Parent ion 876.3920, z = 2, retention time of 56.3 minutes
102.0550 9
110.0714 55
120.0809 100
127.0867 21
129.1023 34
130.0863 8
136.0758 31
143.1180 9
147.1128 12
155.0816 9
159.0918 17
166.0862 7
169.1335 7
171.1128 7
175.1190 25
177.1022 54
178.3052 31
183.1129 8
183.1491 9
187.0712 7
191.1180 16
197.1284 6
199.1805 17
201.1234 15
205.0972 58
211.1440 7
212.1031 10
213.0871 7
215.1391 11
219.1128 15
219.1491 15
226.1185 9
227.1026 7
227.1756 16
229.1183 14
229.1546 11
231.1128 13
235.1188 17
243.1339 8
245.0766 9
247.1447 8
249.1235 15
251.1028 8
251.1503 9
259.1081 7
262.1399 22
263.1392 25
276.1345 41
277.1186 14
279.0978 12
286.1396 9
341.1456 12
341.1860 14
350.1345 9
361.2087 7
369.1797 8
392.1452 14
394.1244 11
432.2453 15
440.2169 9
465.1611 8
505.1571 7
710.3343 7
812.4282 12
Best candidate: GFAFVEFEDYDAVDK
Conf.: confident, 99%
Molecular formula: C82H110N16O27
Theoretical neutral mass: 1750.7726 Da
Mass error: -1.8 ppm
Explained intensity: 43%
Bond coverage: 7 of 14
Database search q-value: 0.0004
Residues whose order the peaks leave open: G1-F2, F4-D9, Y10-D11
Fragment ions:
y(1) 147.1128
y(2) 262.1399
y(3) 361.2087
y(4) 432.2453
y(6) 710.3343
b(2) 205.0972
b(3) 276.1345
y(1)-18 129.1023
y(1)-17 130.0863
a(2) 177.1022
int(DAV) 286.1396
int(YDA) 350.1345
int(FED) 392.1452
int(DYD) 394.1244
int(DYDA) 465.1611
immonium E 102.0550
immonium F 120.0809
immonium Y 136.0758

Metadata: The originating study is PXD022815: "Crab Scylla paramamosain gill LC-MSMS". The biological material was derived from Scylla paramamosain. Protease used: trypsin. Mass spectrometer Orbitrap Fusion Lumos, fragmentation HCD.